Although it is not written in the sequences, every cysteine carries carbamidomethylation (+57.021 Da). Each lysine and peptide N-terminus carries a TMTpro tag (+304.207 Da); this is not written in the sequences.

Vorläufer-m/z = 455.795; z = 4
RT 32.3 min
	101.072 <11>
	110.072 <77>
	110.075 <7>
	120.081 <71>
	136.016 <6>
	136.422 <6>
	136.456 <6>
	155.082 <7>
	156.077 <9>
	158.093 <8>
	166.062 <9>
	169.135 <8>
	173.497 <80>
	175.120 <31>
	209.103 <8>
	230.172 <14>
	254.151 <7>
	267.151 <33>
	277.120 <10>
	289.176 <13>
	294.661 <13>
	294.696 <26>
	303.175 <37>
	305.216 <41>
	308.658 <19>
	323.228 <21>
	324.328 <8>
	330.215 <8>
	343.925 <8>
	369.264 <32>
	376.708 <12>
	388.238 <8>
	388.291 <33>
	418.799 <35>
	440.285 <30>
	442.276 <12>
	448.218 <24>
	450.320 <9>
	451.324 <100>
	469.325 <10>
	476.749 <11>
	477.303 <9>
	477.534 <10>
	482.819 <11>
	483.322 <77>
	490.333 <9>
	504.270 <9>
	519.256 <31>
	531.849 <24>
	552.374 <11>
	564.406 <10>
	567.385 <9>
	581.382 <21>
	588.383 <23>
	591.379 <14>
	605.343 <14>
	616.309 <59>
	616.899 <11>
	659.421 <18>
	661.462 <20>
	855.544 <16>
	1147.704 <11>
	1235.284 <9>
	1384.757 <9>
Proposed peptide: KVEPVAHK, 0.99
Chemical formula: C65[13C]21H145N15[15N]6O20
Explained intensity: 38%
Cleavages seen: 7 of 7
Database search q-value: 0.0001
Order not fixed by the main ion series: none
Marked peaks:
	101.072 <11> = ?
	110.072 <77> = H immonium
	110.075 <7> = ?
	120.081 <71> = ?
	136.016 <6> = ?
	136.422 <6> = ?
	136.456 <6> = ?
	155.082 <7> = ?
	156.077 <9> = ?
	158.093 <8> = ?
	166.062 <9> = ?
	169.135 <8> = ?
	173.497 <80> = ?
	175.120 <31> = ?
	209.103 <8> = ?
	230.172 <14> = ?
	254.151 <7> = ?
	267.151 <33> = ?
	277.120 <10> = ?
	289.176 <13> = ?
	294.661 <13> = ?
	294.696 <26> = y2++
	303.175 <37> = ?
	305.216 <41> = cleaved tag
	308.658 <19> = ?
	323.228 <21> = ?
	324.328 <8> = ?
	330.215 <8> = y3++
	343.925 <8> = ?
	369.264 <32> = b1++
	376.708 <12> = ?
	388.238 <8> = ?
	388.291 <33> = ?
	418.799 <35> = b2++
	440.285 <30> = ?
	442.276 <12> = ?
	448.218 <24> = ?
	450.320 <9> = ?
	451.324 <100> = y1
	469.325 <10> = ?
	476.749 <11> = ?
	477.303 <9> = ?
	477.534 <10> = ?
	482.819 <11> = ?
	483.322 <77> = b3++
	490.333 <9> = ?
	504.270 <9> = ?
	519.256 <31> = ?
	531.849 <24> = b4++
	552.374 <11> = ?
	564.406 <10> = ?
	567.385 <9> = ?
	581.382 <21> = b5++
	588.383 <23> = y2
	591.379 <14> = ?
	605.343 <14> = ?
	616.309 <59> = ?
	616.899 <11> = b6++
	659.421 <18> = y3
	661.462 <20> = ?
	855.544 <16> = y5
	1147.704 <11> = ?
	1235.284 <9> = ?
	1384.757 <9> = ?

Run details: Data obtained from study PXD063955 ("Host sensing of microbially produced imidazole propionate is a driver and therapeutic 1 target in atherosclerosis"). This one is from Mus musculus. Protein digestion was performed with trypsin. Spectra were recorded on Orbitrap Fusion using HCD fragmentation.